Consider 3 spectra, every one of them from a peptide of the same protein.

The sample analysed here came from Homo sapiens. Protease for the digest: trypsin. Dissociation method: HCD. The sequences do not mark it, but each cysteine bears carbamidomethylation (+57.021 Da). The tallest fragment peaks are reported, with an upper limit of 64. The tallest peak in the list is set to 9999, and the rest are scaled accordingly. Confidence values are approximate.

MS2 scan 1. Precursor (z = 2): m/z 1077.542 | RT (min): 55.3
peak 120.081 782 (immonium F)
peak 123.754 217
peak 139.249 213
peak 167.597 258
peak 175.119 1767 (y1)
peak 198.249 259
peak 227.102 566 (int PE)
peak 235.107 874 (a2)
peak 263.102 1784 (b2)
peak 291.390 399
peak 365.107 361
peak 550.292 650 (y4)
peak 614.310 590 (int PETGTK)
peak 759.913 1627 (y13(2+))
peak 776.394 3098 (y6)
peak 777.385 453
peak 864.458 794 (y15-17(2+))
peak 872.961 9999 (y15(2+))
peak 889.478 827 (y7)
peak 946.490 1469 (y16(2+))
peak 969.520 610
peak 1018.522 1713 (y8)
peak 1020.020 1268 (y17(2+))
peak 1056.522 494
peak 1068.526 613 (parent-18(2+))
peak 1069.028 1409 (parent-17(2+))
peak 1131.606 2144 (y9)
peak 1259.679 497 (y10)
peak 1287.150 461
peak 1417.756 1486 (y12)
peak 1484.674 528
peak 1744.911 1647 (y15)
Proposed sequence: DFFPETGTKIELPELFDR
Match probability: 99%

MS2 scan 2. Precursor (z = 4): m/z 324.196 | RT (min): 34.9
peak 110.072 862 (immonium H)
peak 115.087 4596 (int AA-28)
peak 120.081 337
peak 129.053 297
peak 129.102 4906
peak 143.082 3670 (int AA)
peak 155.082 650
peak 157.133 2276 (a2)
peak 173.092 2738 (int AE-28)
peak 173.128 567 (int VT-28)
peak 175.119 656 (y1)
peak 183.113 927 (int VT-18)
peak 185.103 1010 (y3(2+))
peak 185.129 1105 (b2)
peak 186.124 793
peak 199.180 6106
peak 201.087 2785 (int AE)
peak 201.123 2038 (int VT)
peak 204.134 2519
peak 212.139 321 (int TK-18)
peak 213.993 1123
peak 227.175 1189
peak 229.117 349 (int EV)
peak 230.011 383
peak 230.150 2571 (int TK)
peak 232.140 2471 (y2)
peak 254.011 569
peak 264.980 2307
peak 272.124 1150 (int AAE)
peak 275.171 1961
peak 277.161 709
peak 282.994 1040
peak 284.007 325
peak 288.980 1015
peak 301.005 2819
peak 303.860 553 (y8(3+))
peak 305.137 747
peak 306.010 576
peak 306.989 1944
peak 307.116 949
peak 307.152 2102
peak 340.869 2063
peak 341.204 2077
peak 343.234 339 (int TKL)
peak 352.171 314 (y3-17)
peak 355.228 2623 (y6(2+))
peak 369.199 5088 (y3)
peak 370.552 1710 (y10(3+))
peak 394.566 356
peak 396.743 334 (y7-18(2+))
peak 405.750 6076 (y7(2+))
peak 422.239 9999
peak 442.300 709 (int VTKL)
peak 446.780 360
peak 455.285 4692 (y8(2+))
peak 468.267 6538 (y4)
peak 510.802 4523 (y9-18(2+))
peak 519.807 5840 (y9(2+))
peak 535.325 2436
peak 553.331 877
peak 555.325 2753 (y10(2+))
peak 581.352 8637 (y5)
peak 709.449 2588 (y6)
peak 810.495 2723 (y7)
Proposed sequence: LAAEVTKLVHGR
Match probability: 99%

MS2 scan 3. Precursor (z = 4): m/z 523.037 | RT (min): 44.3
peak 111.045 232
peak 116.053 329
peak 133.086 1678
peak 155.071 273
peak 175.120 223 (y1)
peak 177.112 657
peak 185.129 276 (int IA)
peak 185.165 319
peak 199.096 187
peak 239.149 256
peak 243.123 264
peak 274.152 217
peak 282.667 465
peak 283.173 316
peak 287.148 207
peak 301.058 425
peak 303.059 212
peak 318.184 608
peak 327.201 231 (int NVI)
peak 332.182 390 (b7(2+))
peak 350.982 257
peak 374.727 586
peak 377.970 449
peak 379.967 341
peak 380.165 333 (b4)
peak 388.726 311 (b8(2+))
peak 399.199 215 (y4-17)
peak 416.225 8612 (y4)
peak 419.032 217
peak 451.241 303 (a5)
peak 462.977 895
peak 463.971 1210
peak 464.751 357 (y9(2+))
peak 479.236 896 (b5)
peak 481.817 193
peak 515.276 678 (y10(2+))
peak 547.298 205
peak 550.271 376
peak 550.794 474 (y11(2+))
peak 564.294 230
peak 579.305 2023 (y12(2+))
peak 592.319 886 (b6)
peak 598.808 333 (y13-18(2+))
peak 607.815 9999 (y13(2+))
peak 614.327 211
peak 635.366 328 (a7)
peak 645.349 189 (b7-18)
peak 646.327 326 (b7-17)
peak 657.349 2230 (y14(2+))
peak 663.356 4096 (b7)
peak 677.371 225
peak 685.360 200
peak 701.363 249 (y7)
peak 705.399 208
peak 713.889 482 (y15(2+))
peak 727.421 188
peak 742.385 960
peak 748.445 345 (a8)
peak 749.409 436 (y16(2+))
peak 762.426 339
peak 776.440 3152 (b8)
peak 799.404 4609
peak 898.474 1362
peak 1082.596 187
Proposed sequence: AGHNVIALVGGATARLGDPSGR
Match probability: 99%

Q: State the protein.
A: Tyrosine--tRNA ligase, mitochondrial (YARS2, Q9Y2Z4).

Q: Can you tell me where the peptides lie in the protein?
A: DFFPETGTKIELPELFDR (50-67), AGHNVIALVGGATARLGDPSGR (104-125), LAAEVTKLVHGR (349-360).

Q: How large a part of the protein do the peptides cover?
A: Sequence coverage: 52/477 residues, 11%.